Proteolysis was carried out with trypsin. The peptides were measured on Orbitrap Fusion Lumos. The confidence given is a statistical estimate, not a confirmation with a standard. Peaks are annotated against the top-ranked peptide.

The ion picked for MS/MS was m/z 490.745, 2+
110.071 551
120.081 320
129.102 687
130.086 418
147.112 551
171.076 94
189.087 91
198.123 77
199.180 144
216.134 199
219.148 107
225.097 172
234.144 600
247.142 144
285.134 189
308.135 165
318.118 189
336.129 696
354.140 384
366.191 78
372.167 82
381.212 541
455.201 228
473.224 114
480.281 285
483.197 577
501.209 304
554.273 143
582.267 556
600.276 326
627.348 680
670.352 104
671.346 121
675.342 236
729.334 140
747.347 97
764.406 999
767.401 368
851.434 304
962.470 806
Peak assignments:
m/z 110.071: Imm-H
m/z 120.081: Imm-F
m/z 129.102: y1-H2O
m/z 130.086: y1-NH3
m/z 147.112: y1
m/z 189.087: a2
m/z 216.134: y2-H2O
m/z 219.148: FV-CO internal
m/z 225.097: SH internal
m/z 234.144: y2
m/z 247.142: FV internal
m/z 285.134: HF internal
m/z 336.129: b3-H2O
m/z 354.140: b3
m/z 372.167: SHF internal
m/z 381.212: y3
m/z 480.281: y4
m/z 483.197: b4-H2O
m/z 501.209: b4
m/z 582.267: b5-H2O
m/z 600.276: b5
m/z 627.348: y5
m/z 729.334: b6-H2O
m/z 747.347: b6
m/z 764.406: y6
m/z 851.434: y7
Possible sequences: {"ESHFVFSK": "very high, 99%"}
PTMs: none
Chemical formula: C46H65N11O13
Monoisotopic mass: 979.4763 Da
Intensity explained: 78%
Bond coverage: 7 of 7
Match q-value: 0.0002
Precursor neutral mass: 979.475 Da